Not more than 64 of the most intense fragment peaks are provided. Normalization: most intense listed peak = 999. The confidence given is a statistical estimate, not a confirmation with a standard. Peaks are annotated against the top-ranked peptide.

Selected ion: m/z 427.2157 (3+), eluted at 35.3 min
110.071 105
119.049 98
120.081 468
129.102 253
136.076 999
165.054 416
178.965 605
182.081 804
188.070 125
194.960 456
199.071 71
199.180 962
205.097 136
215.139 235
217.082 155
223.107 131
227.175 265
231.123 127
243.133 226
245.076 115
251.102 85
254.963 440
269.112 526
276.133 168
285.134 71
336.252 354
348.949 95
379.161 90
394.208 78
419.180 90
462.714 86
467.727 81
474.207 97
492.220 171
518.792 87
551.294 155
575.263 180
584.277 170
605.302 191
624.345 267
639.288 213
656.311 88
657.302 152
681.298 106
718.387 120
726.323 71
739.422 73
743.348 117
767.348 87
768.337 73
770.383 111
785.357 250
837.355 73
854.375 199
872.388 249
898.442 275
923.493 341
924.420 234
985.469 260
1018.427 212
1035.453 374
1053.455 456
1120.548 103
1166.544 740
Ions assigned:
182.081: y1 +Y
269.112: y2 +S
681.298: y5 +HFQ
924.420: y7 +DK
462.714: y7^2+
1053.455: y8 +E
1166.544: y9 +L
227.175: b2 +LL
251.102: y2-H2O
379.161: y3-H2O
1035.453: y8-H2O
575.263: y9-NH3^2+
718.387: b6-H2O
199.180: a2
215.139: internal LE-CO
217.082: internal ED-CO
243.133: internal LE
245.076: internal ED
276.133: internal FQ
285.134: internal HF
110.071: imm H
120.081: imm F
136.076: imm Y
Best match: LLEDKHFQSY [99%]
Modifications: none
Molecular formula: C59H86N14O18
Calculated mass: 1278.6245 Da
Intensity explained: 50%
Bonds covered: 6 of 9
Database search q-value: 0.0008
Source protein: tRNA (34-2'-O)-methyltransferase regulator WDR6 (WDR6, Q9NNW5)
Precursor neutral mass: 1278.625 Da
Residues the ladder does not order: D4-K5, H6-Q8

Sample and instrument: Material from Homo sapiens was analysed. Sample details: strain: C8166; material: T cell line cells; treatment: HIV-1 IIIB infection; extract: HLA class I-bound peptides (W6/32 immunoprecipitation). Data were acquired on peptides that had not been treated with a protease. The instrument was Orbitrap Fusion Lumos.